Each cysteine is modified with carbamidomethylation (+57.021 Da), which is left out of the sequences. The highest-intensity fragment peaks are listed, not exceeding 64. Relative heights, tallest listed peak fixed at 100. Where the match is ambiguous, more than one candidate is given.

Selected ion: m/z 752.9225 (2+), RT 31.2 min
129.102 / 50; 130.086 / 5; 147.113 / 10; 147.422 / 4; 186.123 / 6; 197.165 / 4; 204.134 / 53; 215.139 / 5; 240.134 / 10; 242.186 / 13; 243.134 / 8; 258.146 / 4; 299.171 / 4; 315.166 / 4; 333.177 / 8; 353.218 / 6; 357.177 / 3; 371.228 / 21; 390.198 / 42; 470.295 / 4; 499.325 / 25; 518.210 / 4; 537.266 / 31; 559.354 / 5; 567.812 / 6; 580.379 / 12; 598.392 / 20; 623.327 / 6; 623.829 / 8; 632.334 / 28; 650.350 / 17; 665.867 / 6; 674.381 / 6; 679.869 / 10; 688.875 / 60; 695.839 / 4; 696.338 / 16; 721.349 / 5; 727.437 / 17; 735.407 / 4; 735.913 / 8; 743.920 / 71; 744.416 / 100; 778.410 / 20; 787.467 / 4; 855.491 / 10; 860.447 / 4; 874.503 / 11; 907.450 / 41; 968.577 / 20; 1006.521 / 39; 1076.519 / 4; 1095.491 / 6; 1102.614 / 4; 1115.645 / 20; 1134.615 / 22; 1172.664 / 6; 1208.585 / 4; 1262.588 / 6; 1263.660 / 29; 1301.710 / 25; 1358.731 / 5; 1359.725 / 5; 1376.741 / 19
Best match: KLEKVEQLFGEGK
Certainty: 99%
Molecular formula: C68H113N17O21 | Calculated monoisotopic mass: 1503.8297 Da | Error: +0.5 ppm | Bond coverage: 12 of 12 | Measured neutral mass: 1503.830 Da
What each peak is: 129.102 y1-H2O, 130.086 y1-NH3, 147.113 y1, 186.123 y2-H2O, 204.134 y2, 215.139 int LE-CO, 240.134 int EK-H2O, 242.186 b2, 243.134 int LE, 258.146 int EK, 315.166 y3-H2O, 333.177 y3, 353.218 b3-H2O, 357.177 int VEQ, 371.228 b3, 390.198 y4, 470.295 int LEKV, 499.325 b4, 537.266 y5, 567.812 y10(2+), 580.379 b5-H2O, 598.392 b5, 623.327 y11-H2O(2+), 623.829 y11-H2O(2+) iso1, 632.334 y11(2+), 650.350 y6, 679.869 b12(2+), 688.875 y12(2+), 727.437 b6, 743.920 prec-H2O(2+), 744.416 prec-NH3(2+), 778.410 y7, 855.491 b7, 907.450 y8, 968.577 b8, 1006.521 y9, 1115.645 b9, 1134.615 y10, 1172.664 b10, 1263.660 y11, 1301.710 b11, 1358.731 b12, 1359.725 y12-NH3, 1376.741 y12

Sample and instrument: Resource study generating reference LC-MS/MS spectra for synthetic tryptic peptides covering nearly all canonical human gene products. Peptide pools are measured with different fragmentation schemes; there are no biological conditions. Conditions of this sample: run type: standard. Fragmented by HCD. The sample consists of synthetic peptides.